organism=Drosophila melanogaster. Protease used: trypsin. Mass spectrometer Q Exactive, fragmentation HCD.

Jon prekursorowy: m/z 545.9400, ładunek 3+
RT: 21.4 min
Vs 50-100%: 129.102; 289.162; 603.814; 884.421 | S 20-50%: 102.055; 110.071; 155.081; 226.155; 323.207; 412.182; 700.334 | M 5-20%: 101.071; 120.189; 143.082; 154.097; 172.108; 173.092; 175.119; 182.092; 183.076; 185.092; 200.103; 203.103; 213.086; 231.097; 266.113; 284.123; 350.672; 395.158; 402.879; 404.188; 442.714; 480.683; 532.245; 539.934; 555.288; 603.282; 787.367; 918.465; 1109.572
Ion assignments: 101.071 a1 | 102.055 E immonium | 155.081 AT-H2O internal | 172.108 a2 | 173.092 AT internal | 175.119 y1 | 182.092 b2-H2O | 183.076 b2-NH3 | 185.092 PS internal | 200.103 b2 | 203.103 TE-CO internal | 213.086 TE-H2O internal | 226.155 PK internal | 231.097 TE internal | 284.123 b3-NH3 | 289.162 y2 | 323.207 PPK internal | 350.672 y6(2+) | 404.188 y3 | 412.182 b4-H2O | 442.714 y8(2+) | 532.245 y4 | 539.934 precursor-H2O(3+) | 555.288 y10(2+) | 603.282 y5 | 603.814 y11(2+) | 700.334 y6 | 787.367 y7 | 884.421 y8 | 918.465 b9-H2O | 1109.572 y10
Best candidate: QATEPPKPSPAQN[Deamidated]NR
Confidence: strong, 95%
PTMs: deamidation on N13 | Precursor mass error: -1.9 ppm | Bonds covered: 11 of 14 | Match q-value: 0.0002 | Organism: Drosophila melanogaster | Observed mass: 1634.798 Da